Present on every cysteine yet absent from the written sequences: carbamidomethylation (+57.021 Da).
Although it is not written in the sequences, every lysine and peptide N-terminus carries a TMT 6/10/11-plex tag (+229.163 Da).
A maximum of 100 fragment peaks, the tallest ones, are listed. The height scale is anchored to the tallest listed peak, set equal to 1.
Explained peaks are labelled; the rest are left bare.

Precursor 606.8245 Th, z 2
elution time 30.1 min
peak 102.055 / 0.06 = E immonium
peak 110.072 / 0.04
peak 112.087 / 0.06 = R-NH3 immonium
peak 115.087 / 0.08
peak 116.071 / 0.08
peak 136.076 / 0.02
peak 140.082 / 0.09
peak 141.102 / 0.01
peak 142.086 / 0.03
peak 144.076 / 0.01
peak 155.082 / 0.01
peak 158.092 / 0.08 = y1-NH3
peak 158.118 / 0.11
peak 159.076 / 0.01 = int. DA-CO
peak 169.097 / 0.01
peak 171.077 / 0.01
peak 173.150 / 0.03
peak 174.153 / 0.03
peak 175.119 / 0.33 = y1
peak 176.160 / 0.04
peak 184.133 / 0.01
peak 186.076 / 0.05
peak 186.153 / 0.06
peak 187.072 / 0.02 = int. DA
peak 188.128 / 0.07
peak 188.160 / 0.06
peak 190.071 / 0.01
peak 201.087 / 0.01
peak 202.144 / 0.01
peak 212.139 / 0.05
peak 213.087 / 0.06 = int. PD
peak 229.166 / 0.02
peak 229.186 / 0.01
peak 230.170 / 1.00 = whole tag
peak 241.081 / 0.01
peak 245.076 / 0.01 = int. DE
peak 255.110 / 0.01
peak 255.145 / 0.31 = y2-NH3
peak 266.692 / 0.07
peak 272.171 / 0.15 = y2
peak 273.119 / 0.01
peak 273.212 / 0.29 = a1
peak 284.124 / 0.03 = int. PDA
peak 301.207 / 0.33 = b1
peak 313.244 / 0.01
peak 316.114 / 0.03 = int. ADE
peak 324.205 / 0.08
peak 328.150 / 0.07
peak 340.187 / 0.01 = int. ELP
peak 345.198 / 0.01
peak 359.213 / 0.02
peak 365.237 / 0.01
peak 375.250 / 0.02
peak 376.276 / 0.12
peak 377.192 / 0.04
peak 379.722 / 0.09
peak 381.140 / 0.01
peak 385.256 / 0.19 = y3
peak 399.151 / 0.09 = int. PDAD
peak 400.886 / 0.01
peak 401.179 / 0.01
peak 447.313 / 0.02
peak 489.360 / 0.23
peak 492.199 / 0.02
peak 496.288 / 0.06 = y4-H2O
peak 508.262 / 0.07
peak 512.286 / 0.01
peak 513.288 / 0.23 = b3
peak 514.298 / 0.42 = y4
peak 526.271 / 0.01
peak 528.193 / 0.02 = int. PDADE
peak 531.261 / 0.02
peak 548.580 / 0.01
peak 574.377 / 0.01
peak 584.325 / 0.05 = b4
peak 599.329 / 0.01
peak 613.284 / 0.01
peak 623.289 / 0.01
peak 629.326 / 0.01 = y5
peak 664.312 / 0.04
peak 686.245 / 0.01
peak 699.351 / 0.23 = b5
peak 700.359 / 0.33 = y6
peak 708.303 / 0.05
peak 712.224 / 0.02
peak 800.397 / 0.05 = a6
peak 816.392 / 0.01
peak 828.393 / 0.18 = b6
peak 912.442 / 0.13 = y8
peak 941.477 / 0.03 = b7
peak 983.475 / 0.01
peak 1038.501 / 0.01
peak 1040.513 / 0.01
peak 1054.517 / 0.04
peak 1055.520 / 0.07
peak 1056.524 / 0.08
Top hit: APDADELPR, secure
Error: -0.4 ppm
Matched intensity: 67%
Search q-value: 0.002
Observed mass: 1211.634 Da
Cleavage: one end was not made by the enzyme

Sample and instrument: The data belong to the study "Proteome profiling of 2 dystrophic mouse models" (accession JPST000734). Organism(s): Mus musculus. The sample: strain: C57BL/6 background; material: tibialis anterior muscle; health: mixed: healthy and Duchenne muscular dystrophy models; time: 80 weeks of age; multiplexed genotypes: wild type, mdx, mdx52 (3 mice each); fraction: IEF fraction 15. The protease here was trypsin. Instrument: Q Exactive, HCD.